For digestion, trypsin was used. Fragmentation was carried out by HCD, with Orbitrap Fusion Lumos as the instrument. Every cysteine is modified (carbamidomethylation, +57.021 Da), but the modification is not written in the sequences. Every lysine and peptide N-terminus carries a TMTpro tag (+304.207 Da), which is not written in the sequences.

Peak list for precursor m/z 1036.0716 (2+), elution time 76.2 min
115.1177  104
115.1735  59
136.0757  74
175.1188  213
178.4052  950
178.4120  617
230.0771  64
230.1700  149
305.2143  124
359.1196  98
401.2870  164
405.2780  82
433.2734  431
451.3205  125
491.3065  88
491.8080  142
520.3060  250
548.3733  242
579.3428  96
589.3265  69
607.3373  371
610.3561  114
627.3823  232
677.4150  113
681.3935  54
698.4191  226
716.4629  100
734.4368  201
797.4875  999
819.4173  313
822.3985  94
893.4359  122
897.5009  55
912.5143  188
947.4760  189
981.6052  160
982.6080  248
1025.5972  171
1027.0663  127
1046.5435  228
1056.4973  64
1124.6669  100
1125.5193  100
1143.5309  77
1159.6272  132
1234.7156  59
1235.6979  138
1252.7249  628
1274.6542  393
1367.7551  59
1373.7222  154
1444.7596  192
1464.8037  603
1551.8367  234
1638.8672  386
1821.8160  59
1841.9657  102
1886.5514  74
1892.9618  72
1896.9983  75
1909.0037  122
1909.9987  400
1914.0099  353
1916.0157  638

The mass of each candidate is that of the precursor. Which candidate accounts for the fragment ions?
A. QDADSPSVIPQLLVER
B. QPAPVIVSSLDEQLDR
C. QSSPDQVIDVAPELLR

Selected: C, QSSPDQVIDVAPELLR. Matched fragment ions of the b and y series: 4 for A, 8 for B and 23 for C.

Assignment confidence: 99%
Labelled peaks: 175.1188 y1+ | 305.2143 whole tag | 401.2870 y3+ | 405.2780 a1+ | 433.2734 b1+ | 520.3060 b2+ | 579.3428 a3+ | 589.3265 b3-H2O+ | 607.3373 b3+ | 610.3561 y5-NH3+ | 627.3823 y5+ | 681.3935 y6-NH3+ | 698.4191 y6+ | 797.4875 y7+ | 819.4173 b5+ | 912.5143 y8+ | 947.4760 b6+ | 1025.5972 y9+ | 1027.0663 prec-H2O++ | 1046.5435 b7+ | 1124.6669 y10+ | 1159.6272 b8+ | 1234.7156 y11-H2O+ | 1235.6979 y11-NH3+ | 1252.7249 y11+ | 1274.6542 b9+ | 1367.7551 y12+ | 1373.7222 b10+ | 1444.7596 b11+ | 1464.8037 y13+ | 1551.8367 y14+ | 1638.8672 y15+